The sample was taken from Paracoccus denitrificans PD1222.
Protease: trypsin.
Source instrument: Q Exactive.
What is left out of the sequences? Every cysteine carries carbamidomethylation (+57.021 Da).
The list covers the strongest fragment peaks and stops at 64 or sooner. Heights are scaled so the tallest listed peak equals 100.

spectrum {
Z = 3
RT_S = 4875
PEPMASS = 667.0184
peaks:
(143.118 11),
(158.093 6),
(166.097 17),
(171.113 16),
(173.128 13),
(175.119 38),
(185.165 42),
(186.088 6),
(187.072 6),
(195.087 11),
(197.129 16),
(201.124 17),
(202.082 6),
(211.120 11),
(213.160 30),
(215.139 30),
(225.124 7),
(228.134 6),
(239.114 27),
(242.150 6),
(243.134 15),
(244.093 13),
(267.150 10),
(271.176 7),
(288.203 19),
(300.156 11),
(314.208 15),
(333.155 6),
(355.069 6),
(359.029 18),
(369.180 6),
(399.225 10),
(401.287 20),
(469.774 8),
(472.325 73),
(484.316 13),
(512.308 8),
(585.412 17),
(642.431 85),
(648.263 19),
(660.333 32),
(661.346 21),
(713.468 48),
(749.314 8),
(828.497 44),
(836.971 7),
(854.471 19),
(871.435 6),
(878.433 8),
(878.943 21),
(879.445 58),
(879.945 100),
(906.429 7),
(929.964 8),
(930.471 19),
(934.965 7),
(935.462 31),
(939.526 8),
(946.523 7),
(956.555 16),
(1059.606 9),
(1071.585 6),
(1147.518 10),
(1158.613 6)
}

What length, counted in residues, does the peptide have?
Residue count: 20.

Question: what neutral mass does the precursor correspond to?
1998.033 Da = 3 × (m/z − 1.00728).

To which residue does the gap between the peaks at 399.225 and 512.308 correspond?
The match is leucine or isoleucine (L/I): gap 113.083, residue mass 113.084.

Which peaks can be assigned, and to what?
175.119 [y1+] | 288.203 [y2+] | 401.287 [y3+] | 472.325 [y4+] | 585.412 [y5+] | 642.431 [y6+] | 713.468 [y7+] | 828.497 [y8+] | 956.555 [y9+] | 1071.585 [y10+] | 1158.613 [y11+] | 213.160 [b2+] | 399.225 [b4+] | 512.308 [b5+] | 158.093 [y1-NH3+] | 271.176 [y2-NH3+] | 939.526 [y9-NH3+] | 469.774 [y9-H2O++] | 185.165 [a2+] | 314.208 [a3+] | 484.316 [a5+] | 661.346 [p-NH3+++] | 143.118 [internal-GL-CO] | 171.113 [internal-GL] | 173.128 [internal-LS-CO] | 186.088 [internal-AN] | 187.072 [internal-EG] | 201.124 [internal-LS] | 202.082 [internal-NS] | 215.139 [internal-LE-CO] | 225.124 [internal-LE-H2O] | 242.150 [internal-AGI] | 243.134 [internal-LE] | 244.093 [internal-DQ] | 300.156 [internal-LEG]

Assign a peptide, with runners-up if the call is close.
VLEGLSGANSDQDAGIAIIR
Confidence in the match: 0.99

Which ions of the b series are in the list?
b2, b4 and b5.